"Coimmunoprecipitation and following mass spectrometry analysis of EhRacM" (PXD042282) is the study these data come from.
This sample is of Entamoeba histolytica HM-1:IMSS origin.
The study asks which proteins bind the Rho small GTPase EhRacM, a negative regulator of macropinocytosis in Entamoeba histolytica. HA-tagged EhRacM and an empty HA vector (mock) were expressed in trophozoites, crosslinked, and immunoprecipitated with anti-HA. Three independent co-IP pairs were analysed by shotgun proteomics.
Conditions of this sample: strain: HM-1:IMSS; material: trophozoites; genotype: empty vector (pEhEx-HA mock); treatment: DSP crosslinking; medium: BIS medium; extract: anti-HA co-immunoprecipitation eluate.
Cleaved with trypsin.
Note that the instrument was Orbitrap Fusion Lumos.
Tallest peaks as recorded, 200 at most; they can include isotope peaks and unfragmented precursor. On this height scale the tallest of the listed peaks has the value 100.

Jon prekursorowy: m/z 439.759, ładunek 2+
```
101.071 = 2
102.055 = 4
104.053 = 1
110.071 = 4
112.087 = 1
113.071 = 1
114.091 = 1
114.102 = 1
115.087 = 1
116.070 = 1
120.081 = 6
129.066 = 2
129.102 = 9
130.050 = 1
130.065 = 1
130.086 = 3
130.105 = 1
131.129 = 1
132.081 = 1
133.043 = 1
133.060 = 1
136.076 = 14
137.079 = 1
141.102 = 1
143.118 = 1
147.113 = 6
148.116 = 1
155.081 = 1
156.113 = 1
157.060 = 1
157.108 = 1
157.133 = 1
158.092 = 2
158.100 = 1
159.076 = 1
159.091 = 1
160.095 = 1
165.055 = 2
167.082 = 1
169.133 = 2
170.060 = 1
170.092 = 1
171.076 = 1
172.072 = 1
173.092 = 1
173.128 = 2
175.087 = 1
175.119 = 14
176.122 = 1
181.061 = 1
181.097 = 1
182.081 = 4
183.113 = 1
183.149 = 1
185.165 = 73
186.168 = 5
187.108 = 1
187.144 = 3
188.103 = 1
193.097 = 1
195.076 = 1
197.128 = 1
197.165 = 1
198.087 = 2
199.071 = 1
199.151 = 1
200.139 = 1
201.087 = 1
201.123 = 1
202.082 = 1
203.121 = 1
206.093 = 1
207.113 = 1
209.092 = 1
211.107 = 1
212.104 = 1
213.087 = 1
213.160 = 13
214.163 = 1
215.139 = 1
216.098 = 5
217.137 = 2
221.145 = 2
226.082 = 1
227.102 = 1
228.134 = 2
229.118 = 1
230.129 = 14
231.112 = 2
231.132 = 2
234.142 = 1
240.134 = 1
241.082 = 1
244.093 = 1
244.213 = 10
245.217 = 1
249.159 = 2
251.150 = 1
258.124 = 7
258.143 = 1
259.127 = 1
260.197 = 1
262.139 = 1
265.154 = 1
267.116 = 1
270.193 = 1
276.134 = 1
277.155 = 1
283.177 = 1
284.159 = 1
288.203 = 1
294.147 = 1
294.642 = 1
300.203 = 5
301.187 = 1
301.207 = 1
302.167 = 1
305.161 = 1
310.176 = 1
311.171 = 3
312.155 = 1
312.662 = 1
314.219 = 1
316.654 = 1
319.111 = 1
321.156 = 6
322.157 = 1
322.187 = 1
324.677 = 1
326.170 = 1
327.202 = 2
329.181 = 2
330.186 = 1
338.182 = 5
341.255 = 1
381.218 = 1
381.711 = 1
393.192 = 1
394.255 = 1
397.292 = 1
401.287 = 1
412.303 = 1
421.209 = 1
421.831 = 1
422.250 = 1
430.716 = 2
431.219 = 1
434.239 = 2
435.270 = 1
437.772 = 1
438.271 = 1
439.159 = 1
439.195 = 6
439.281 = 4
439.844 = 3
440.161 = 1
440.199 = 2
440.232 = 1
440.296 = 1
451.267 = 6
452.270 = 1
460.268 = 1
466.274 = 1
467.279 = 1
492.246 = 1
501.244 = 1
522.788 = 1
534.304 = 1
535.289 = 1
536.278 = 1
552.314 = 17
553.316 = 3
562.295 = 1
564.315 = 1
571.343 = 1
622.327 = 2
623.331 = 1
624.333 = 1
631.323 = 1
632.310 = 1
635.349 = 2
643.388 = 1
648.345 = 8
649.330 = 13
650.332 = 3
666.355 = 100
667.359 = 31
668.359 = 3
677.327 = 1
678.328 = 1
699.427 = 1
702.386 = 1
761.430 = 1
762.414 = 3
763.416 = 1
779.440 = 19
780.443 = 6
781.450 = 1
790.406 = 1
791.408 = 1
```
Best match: VINTLYR
Reliability: almost certain
Modified residues: none
Calculated monoisotopic mass: 877.5022 Da
Cleavages seen: 6 of 6
Taxon: Entamoeba histolytica
Measured neutral mass: 877.503 Da
Residues whose order the peaks leave open: none
Explained peaks: 175.12 [y1+ +R] | 338.18 [y2+ +Y] | 451.27 [y3+ +L] | 552.31 [y4+ +T] | 666.36 [y5+ +N] | 779.44 [y6+ +I] | 213.16 [b2+ +VI] | 327.20 [b3+ +N] | 157.11 [y1-H2O+] | 158.09 [y1-NH3+] | 321.16 [y2-NH3+] | 434.24 [y3-NH3+] | 534.30 [y4-H2O+] | 535.29 [y4-NH3+] | 648.35 [y5-H2O+] | 649.33 [y5-NH3+] | 324.68 [y5-H2O++] | 761.43 [y6-H2O+] | 762.41 [y6-NH3+] | 381.22 [y6-H2O++] | 381.71 [y6-NH3++] | 310.18 [b3-NH3+] | 185.17 [a2+] | 187.14 [int TL-CO] | 188.10 [int NT-CO] | 197.13 [int TL-H2O] | 198.09 [int NT-H2O] | 200.14 [int IN-CO] | 215.14 [int TL] | 216.10 [int NT] | 228.13 [int IN] | 249.16 [int LY-CO] | 277.16 [int LY] | 311.17 [int INT-H2O] | 329.18 [int INT] | 492.25 [int NTLY] | 112.09 [imm. R-NH3] | 136.08 [imm. Y] | 137.08 [imm. Y isotope] | 176.12 [y1+ isotope] | 186.17 [a2+ isotope] | 214.16 [b2+ isotope] | 322.16 [y2-NH3+ isotope] | 330.19 [int INT isotope] | 452.27 [y3+ isotope] | 553.32 [y4+ isotope] | 650.33 [y5-NH3+ isotope] | 667.36 [y5+ isotope] | 668.36 [y5+ 2nd isotope] | 763.42 [y6-NH3+ isotope] | 780.44 [y6+ isotope] | 781.45 [y6+ 2nd isotope]